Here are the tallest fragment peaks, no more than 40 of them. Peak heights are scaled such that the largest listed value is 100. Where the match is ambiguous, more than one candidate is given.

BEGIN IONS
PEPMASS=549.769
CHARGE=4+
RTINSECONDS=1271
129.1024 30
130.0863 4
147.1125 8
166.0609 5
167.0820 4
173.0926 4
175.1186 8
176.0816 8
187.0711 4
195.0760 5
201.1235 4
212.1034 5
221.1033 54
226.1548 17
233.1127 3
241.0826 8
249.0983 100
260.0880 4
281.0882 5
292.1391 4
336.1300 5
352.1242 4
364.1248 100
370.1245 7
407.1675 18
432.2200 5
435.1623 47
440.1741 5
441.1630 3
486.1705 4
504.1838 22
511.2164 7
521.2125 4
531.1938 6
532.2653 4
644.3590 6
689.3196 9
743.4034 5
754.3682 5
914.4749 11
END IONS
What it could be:
1. QEEAAPKQEEAAPKQEQER, probability 90%
Elemental formula: C90H146N28O36
Share of listed intensity explained: 12%
Bond coverage: 5 of 18
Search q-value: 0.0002
Measured neutral mass: 2195.047 Da
Stretches of unproven order: Q1-K7, Q8-A12, P13-K14, Q15-E16, Q17-E18
Fragment assignments: 175.1186 = y_1; 241.0826 = b_2-NH3; 370.1245 = b_3-NH3; 432.2200 = y_3; 440.1741 = b_4-H2O; 441.1630 = b_4-NH3; 511.2164 = b_5-H2O; 689.3196 = y_5; 754.3682 = b_7; 914.4749 = y_7

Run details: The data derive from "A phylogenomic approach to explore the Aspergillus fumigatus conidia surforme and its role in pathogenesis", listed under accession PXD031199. Sample conditions: material: conidial surface peptides (trypsin shaving); medium: potato dextrose agar. The sample was digested using trypsin. Instrument used: Q Exactive HF.